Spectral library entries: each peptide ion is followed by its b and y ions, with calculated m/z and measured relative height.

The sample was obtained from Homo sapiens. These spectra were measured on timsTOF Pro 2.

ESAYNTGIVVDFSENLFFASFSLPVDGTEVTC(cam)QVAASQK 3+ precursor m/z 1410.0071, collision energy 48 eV
275.171 22 y2
362.203 27 y3
433.241 100 y4
504.278 32 y5
565.225 25 b5
603.346 15 y6
666.273 12 b6
723.294 26 b7
836.378 11 b8
845.409 24 y16^2+
891.435 12 y8
901.951 52 y17^2+
935.447 22 b9
992.483 58 y9
1019.002 40 y19^2+
1091.551 11 y10
1098.036 13 y21^2+
1171.570 27 y22^2+
1245.104 11 y23^2+
1296.611 11 b12
1301.646 27 y24^2+
1378.663 13 y13
1466.705 22 y27^2+
1493.690 11 y14
1592.758 11 y15
1597.753 22 y29^2+
1647.287 22 y30^2+
1689.811 11 y16
1696.821 26 y31^2+

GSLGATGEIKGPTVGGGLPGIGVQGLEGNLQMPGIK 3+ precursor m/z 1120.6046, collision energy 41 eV
414.271 100 y4
487.251 51 b6
545.312 70 y5
628.837 63 y12^2+
673.315 34 b8
673.370 14 y6
692.866 100 y13^2+
720.378 85 b17^2+
770.911 87 y15^2+
776.920 59 b18^2+
786.399 63 b9
786.454 37 y7
904.490 65 y18^2+
910.499 63 b21^2+
939.010 44 b22^2+
957.519 35 y9
988.544 14 b23^2+
989.543 17 y20^2+
1046.565 34 y22^2+
1052.573 37 b24^2+
1086.561 30 y10
1137.626 99 b26^2+
1195.149 15 y25^2+
1199.645 62 y11
1202.148 32 b27^2+
1223.660 30 y26^2+
1256.667 37 y12
1287.707 37 y27^2+
1344.249 15 y28^2+
1384.725 35 y13
1408.251 35 b31^2+
1408.771 54 y29^2+
1437.281 28 y30^2+
1473.771 41 b32^2+
1540.815 30 y15
1552.833 15 b18
1608.376 58 y34^2+

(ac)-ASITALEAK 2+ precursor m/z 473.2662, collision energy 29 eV
314.171 50 b3
347.193 28 y3
415.219 50 b4
460.277 11 y4
531.314 12 y5
632.361 100 y6
832.477 33 y8

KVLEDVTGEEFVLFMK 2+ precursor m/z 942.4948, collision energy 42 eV
228.171 61 b2
278.153 100 y2
341.255 33 b3
425.222 76 y3
538.306 82 y4
585.324 68 b5
637.374 32 y5
684.393 21 b6
784.443 32 y6
785.440 53 b7
913.485 38 y7
971.504 28 b9
1099.549 29 y9
1100.547 69 b10
1200.597 54 y10
1247.615 35 b11
1299.665 35 y11
1346.684 36 b12
1543.735 28 y13
1606.836 15 b14
1656.819 35 y14

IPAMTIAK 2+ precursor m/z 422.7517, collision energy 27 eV
218.150 33 y2
331.234 9 y3
432.282 34 y4
514.269 52 b5
563.322 56 y5
634.359 100 y6
731.412 29 y7